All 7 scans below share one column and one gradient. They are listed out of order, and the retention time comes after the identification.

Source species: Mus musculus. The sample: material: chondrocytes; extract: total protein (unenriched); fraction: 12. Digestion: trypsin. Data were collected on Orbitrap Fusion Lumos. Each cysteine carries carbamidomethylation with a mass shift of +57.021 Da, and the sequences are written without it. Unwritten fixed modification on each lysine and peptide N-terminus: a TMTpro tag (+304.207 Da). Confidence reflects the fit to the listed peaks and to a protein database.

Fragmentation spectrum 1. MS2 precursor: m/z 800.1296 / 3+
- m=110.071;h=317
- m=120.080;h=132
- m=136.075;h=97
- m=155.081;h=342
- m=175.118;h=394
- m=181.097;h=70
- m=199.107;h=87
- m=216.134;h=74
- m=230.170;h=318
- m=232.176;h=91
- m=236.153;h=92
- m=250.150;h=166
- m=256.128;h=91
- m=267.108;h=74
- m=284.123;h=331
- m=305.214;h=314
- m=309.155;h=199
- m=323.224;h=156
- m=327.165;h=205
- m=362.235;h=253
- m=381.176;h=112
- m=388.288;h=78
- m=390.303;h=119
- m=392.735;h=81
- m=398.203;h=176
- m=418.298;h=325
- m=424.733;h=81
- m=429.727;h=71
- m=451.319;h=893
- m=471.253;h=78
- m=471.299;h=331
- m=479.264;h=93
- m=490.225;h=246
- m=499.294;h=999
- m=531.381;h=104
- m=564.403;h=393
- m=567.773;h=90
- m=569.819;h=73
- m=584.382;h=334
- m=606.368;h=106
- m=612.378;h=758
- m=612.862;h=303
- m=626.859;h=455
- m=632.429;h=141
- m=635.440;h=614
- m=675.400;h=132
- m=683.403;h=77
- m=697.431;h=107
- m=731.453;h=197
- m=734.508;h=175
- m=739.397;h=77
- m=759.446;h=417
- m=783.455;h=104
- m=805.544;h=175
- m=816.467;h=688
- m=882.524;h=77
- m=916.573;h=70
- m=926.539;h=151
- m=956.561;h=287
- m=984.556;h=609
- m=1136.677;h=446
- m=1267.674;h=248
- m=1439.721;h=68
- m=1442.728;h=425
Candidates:
  GHLFGPAPGEPTQAVAIK (99%)
Explained peaks:
- imm(H), 110.071
- imm(F), 120.080
- int. GP, 155.081
- int. PT-H2O, 181.097
- int. PT, 199.107
- b2^2, 250.150
- int. PGE, 284.123
- cleaved tag, 305.214
- int. PTQ-H2O, 309.155
- int. PTQ, 327.165
- b1, 362.235
- int. PGEP, 381.176
- int. PTQA, 398.203
- y1, 451.319
- a2, 471.299
- b2, 499.294
- y2, 564.403
- b9^2, 569.819
- a3, 584.382
- b3, 612.378
- y3, 635.440
- a4, 731.453
- y4, 734.508
- b4, 759.446
- y5, 805.544
- b5, 816.467
- y6-NH3, 916.573
- a7, 956.561
- b7, 984.556
- b10, 1267.674
Probable co-eluting peptide: ISM[Oxidation]SHEEEPLGTAGPLALAR, charge 3, m/z 800.42; its peaks: y1 175.118, y7 697.431, b4 739.397, y10 926.539, y12 1136.677
Elution time: 81.4 minutes

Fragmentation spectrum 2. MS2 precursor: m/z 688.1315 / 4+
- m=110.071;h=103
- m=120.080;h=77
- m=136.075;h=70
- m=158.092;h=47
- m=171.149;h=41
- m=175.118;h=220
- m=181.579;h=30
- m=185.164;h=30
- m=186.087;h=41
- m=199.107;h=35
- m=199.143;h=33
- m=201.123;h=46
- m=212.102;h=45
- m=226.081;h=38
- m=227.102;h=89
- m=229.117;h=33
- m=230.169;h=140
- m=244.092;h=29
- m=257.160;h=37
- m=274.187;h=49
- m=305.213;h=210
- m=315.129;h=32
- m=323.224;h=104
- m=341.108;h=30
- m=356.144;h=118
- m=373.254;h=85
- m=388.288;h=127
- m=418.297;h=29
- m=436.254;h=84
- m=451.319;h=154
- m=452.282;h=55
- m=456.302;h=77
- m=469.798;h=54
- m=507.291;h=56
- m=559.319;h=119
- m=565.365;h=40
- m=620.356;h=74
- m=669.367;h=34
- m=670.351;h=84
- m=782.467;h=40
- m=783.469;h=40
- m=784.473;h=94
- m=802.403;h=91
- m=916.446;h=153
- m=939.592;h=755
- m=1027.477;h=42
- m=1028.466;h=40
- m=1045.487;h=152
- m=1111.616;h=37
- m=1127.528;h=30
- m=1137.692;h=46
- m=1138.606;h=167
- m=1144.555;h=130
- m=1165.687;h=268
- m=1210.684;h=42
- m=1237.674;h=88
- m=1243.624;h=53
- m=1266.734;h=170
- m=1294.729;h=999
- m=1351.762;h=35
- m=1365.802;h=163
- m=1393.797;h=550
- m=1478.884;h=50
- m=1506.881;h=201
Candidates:
  MAKPEEVLVVENDQGEVVR (99%)
Explained peaks:
- y1-NH3, 158.092
- int. VV-CO, 171.149
- y1, 175.118
- int. QG, 186.087
- int. PE-CO, 199.107
- int. VV, 199.143
- int. EV-CO, 201.123
- int. EN-H2O, 226.081
- int. PE, 227.102
- int. EV, 229.117
- int. EN, 244.092
- y2-NH3, 257.160
- y2, 274.187
- cleaved tag, 305.213
- int. QGE, 315.129
- int. PEE, 356.144
- y3, 373.254
- b1, 436.254
- b2, 507.291
- y5, 559.319
- y6-H2O, 669.367
- y6-NH3, 670.351
- y7, 802.403
- y8, 916.446
- b3, 939.592
- y9-H2O, 1027.477
- y9-NH3, 1028.466
- y9, 1045.487
- y10-NH3, 1127.528
- a5, 1137.692
- y10, 1144.555
- b5, 1165.687
- y11, 1243.624
- a6, 1266.734
- b6, 1294.729
- a7, 1365.802
- b7, 1393.797
- a8, 1478.884
- b8, 1506.881
Elution time: 84.6 minutes

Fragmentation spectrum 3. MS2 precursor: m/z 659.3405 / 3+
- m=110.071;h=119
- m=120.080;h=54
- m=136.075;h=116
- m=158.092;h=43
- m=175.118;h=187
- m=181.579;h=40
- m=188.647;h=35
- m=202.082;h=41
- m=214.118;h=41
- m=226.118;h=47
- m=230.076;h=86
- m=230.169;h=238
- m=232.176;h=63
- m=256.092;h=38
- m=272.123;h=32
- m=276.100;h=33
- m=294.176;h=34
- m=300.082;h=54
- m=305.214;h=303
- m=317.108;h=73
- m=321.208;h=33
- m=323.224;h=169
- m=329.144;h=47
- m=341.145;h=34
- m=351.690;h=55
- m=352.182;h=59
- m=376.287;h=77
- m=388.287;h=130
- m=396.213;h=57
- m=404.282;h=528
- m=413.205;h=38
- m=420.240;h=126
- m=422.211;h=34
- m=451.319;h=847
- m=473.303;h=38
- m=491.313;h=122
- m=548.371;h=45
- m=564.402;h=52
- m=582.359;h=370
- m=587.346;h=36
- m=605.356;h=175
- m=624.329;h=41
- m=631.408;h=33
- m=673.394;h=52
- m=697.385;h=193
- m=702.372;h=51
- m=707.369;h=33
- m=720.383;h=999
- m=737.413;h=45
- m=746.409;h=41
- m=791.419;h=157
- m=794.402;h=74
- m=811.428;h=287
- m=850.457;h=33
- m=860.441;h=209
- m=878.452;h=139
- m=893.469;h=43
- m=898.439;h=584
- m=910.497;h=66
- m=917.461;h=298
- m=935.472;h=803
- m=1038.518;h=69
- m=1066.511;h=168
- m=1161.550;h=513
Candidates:
  VSNDASGMVNDMK (99%)
Explained peaks:
- int. SN, 202.082
- int. VN, 214.118
- int. ND, 230.076
- int. SGM, 276.100
- cleaved tag, 305.214
- int. SND, 317.108
- int. VND, 329.144
- a1, 376.287
- b1, 404.282
- y1, 451.319
- b2-H2O, 473.303
- b2, 491.313
- y2, 582.359
- b3-H2O, 587.346
- b3, 605.356
- y3, 697.385
- b4-H2O, 702.372
- b4, 720.383
- b5, 791.419
- y4-NH3, 794.402
- y4, 811.428
- a6, 850.457
- b6-H2O, 860.441
- b6, 878.452
- y5-NH3, 893.469
- y5, 910.497
- b7-H2O, 917.461
- b7, 935.472
- a8, 1038.518
- b8, 1066.511
Elution time: 70.7 minutes

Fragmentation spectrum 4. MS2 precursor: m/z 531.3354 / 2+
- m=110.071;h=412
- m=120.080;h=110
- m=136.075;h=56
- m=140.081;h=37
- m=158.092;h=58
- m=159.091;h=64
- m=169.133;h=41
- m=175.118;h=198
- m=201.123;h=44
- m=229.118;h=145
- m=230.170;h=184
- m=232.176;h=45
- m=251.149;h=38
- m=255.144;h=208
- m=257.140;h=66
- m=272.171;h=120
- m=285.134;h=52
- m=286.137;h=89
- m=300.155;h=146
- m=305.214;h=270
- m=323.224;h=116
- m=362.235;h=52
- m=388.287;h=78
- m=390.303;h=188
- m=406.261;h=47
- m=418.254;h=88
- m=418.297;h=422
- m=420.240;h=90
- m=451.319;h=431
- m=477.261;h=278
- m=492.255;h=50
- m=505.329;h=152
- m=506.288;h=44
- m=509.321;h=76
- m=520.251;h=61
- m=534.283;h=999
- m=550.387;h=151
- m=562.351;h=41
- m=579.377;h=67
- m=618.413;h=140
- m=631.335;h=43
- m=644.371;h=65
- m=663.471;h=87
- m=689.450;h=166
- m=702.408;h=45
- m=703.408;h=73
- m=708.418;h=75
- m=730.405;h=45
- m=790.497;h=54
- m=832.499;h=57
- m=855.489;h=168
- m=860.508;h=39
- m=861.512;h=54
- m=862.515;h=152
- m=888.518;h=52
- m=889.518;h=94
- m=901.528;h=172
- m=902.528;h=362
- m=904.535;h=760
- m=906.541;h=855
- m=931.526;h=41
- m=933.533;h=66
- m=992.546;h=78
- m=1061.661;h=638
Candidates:
  ISLATPR (99%)
Explained peaks:
- y1-NH3, 158.092
- y1, 175.118
- y2-NH3, 255.144
- y2, 272.171
- cleaved tag, 305.214
- a1, 390.303
- b1, 418.297
- b2, 505.329
- b3, 618.413
- y6, 644.371
- b4, 689.450
- b5, 790.497
- parent, 1061.661
Elution time: 66.3 minutes

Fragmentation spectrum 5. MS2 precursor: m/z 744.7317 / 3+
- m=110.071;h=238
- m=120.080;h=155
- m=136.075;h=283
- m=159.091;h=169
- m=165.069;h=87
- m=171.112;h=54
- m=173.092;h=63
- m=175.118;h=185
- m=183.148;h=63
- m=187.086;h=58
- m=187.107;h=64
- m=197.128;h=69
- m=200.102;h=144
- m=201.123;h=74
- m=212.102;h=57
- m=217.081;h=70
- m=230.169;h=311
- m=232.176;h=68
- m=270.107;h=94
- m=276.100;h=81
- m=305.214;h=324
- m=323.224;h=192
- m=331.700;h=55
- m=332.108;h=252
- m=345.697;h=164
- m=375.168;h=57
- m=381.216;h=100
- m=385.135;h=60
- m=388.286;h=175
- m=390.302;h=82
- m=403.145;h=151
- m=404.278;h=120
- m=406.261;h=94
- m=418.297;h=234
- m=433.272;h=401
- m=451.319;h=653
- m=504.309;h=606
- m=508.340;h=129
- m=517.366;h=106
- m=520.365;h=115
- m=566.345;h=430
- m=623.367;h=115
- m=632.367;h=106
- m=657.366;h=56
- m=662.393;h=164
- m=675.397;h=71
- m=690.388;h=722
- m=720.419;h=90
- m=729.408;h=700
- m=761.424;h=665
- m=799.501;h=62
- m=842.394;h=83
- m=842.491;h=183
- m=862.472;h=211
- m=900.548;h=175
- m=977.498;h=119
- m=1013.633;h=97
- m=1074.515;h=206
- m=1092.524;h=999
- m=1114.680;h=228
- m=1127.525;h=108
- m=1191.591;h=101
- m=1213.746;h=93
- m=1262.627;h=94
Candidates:
  QAWATDDVAQIYDK (99%)
Explained peaks:
- imm(Y), 136.075
- imm(W), 159.091
- int. VA, 171.112
- int. AT, 173.092
- int. AQ, 200.102
- int. TD, 217.081
- cleaved tag, 305.214
- int. TDD, 332.108
- int. ATDD, 403.145
- b1, 433.272
- y1, 451.319
- b2, 504.309
- y2, 566.345
- a3, 662.393
- b3, 690.388
- y3, 729.408
- b4, 761.424
- y4, 842.491
- b5, 862.472
- b6, 977.498
- b7-H2O, 1074.515
- b7, 1092.524
- b8, 1191.591
- b9, 1262.627
Elution time: 90.4 minutes

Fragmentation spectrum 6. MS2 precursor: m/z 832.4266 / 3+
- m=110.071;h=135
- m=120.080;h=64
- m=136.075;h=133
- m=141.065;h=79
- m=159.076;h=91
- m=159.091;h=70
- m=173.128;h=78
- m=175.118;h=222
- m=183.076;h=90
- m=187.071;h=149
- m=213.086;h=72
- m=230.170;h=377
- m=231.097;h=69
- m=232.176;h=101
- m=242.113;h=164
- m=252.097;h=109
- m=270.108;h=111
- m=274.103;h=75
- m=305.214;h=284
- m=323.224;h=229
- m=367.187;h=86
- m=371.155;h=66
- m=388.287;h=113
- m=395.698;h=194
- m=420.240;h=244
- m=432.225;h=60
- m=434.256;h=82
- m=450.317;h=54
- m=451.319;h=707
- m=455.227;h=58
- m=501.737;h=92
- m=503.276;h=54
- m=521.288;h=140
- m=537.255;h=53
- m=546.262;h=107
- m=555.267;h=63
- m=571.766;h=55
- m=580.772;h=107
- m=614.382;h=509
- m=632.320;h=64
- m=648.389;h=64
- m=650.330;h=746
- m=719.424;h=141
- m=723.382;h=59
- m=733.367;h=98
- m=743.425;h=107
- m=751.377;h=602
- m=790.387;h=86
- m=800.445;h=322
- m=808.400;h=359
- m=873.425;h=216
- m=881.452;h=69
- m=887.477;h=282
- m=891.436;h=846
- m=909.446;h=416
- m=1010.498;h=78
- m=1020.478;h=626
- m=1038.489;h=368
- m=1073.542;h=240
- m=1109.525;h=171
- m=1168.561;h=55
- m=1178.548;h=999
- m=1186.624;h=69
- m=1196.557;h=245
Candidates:
  DTETGTEASILGESGEYK (99%)
Explained peaks:
- imm(Y), 136.075
- int. TG-H2O, 141.065
- int. TG, 159.076
- int. GE, 187.071
- int. TE-H2O, 213.086
- int. TE, 231.097
- int. GES, 274.103
- cleaved tag, 305.214
- b1, 420.240
- y1, 451.319
- b2-H2O, 503.276
- b2, 521.288
- y2, 614.382
- b3-H2O, 632.320
- b3, 650.330
- a4, 723.382
- b4-H2O, 733.367
- y3, 743.425
- b4, 751.377
- b5-H2O, 790.387
- y4, 800.445
- b5, 808.400
- a6, 881.452
- y5, 887.477
- b6-H2O, 891.436
- b6, 909.446
- a7, 1010.498
- b7-H2O, 1020.478
- b7, 1038.489
- y7, 1073.542
- b8, 1109.525
- a9, 1168.561
- b9-H2O, 1178.548
- y8, 1186.624
- b9, 1196.557
Elution time: 79.2 minutes

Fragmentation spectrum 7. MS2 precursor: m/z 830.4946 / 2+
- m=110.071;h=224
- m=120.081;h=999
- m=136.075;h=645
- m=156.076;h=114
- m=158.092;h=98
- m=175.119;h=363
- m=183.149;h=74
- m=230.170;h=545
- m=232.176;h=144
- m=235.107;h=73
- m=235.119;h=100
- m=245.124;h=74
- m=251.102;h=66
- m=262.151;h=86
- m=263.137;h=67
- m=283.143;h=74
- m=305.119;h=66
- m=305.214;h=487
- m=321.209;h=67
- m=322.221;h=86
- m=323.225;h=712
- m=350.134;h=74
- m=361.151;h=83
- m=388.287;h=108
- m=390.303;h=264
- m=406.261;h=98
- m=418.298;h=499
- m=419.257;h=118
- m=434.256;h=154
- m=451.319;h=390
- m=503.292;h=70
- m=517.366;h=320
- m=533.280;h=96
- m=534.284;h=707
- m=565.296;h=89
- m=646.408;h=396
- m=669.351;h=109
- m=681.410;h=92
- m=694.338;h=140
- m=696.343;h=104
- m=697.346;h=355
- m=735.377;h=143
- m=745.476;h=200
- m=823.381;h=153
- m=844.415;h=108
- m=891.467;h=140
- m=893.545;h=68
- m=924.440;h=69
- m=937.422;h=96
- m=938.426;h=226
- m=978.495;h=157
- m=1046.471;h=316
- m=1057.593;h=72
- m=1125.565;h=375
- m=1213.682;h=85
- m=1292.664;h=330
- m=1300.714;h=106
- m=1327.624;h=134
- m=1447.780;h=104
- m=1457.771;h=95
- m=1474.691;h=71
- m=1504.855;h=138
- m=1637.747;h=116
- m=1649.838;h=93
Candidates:
  LVEVFSTEK (98%)
Explained peaks:
- imm(F), 120.081
- cleaved tag, 305.214
- a1, 390.303
- b1, 418.298
- y1, 451.319
- b2, 517.366
- b3, 646.408
- y3, 681.410
- b4, 745.476
Elution time: 97.8 minutes